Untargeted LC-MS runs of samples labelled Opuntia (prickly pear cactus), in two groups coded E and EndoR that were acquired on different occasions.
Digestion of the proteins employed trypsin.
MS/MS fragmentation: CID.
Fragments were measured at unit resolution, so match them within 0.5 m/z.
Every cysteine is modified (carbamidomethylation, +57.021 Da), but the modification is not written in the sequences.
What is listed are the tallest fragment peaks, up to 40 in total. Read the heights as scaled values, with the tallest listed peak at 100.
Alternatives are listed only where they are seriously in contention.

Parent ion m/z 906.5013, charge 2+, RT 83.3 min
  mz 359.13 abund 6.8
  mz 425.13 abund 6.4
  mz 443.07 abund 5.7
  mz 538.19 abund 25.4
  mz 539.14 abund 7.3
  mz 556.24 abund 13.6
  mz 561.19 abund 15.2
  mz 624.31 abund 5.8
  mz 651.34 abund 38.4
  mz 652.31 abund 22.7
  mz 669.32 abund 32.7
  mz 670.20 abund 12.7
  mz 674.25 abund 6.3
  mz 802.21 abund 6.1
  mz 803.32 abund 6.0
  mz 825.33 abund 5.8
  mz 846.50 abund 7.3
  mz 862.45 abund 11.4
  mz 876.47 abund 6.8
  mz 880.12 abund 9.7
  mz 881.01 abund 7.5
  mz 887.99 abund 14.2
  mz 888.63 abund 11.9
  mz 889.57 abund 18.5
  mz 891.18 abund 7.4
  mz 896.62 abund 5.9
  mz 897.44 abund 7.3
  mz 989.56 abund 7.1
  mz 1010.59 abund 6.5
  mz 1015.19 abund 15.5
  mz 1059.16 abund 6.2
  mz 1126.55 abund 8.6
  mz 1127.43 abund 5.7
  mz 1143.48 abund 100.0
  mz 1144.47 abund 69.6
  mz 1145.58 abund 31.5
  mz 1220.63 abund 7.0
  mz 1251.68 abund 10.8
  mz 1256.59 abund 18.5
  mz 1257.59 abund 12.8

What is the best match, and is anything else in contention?
TIEVLLPMLQLSDSPR (0.99)

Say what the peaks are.
| m/z | ion |
|---|---|
| 1143.48 | y10 |
| 1144.47 | y10+i |
| 651.34 | b6-H2O |
| 669.32 | b6 |
| 538.19 | b5-H2O |
| 1256.59 | y11 |
| 561.19 | y5 |
| 556.24 | b5 |
| 1257.59 | y11+i |
| 670.20 | b6+i |
| 1251.68 | b11 |
| 1126.55 | y10-NH3 |
| 539.14 | b5-H2O+i |
| 359.13 | y3 |
| 1010.59 | b9 |
| 425.13 | b4-H2O |
| 674.25 | y6 |
| 802.21 | y7 |
| 443.07 | b4 |
| 1127.43 | y10-NH3+i |

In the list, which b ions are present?
b4, b5, b6, b9 and b11.

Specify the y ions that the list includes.
y3, y5, y6, y7, y10 and y11.

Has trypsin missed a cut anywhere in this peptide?
None.

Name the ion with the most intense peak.
m/z 1143.48: y10, the last 10 residues (PMLQLSDSPR), charge 1+.